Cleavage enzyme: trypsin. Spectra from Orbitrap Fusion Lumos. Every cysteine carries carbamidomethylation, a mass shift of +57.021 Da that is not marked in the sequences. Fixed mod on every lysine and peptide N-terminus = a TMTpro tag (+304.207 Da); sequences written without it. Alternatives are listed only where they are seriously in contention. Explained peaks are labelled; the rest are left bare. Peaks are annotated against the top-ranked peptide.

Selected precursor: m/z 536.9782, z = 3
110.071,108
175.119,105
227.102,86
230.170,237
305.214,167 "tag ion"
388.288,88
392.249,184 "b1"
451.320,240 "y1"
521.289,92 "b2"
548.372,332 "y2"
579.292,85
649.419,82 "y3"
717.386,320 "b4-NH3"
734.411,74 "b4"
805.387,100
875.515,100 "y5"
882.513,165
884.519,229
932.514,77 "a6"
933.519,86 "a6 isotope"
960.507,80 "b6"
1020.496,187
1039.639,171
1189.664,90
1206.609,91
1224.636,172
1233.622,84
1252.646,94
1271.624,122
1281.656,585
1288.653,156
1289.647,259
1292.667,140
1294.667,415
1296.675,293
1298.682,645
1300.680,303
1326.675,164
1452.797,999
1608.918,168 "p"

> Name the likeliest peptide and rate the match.
- SEGRPETPK, very high, 99%

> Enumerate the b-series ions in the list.
b1, b2, b4 and b6.

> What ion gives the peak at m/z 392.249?
mz=392.249; ion=b1; description=the first residue (S), charge 1+

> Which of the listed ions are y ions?
y1, y2, y3 and y5.